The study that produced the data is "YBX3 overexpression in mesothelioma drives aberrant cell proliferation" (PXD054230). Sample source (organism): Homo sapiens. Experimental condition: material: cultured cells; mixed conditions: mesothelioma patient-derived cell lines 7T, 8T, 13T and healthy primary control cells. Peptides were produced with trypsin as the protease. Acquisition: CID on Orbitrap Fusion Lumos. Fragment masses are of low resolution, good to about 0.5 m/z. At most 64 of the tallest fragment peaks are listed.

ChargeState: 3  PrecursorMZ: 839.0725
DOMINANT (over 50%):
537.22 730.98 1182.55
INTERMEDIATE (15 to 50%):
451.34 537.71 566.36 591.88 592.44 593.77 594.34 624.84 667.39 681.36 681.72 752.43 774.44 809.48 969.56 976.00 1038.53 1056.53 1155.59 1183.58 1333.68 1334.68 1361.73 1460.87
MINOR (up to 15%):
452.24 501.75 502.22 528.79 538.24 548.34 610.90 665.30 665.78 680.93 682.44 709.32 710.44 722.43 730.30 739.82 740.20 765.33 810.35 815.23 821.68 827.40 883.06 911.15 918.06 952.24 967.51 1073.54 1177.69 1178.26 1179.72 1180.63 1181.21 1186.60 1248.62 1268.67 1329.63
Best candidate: [TMTpro]-GC[Carbamidomethyl]SMYVALFPC[Carbamidomethyl]NEC[Carbamidomethyl]AK[TMTpro]
Assignment confidence: fairly confident, 90%
Next best: -
Molecular formula: C96[13C]14H173N23[15N]4O31S4
Share of listed intensity explained: 30%
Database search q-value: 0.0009
Protein: Deoxycytidylate deaminase (DCTD, P32321)
Protein's organism: Homo sapiens
Labelled peaks:
ion	m/z
y7	1182.55
b8++	593.77
y7++	591.88
b9	1333.68
y7 iso1	1183.58
b9++	667.39
y1	451.34
b9 iso1	1334.68
b8	1186.60
y8	1329.63
b7	1073.54
y8++	665.78
b4	740.20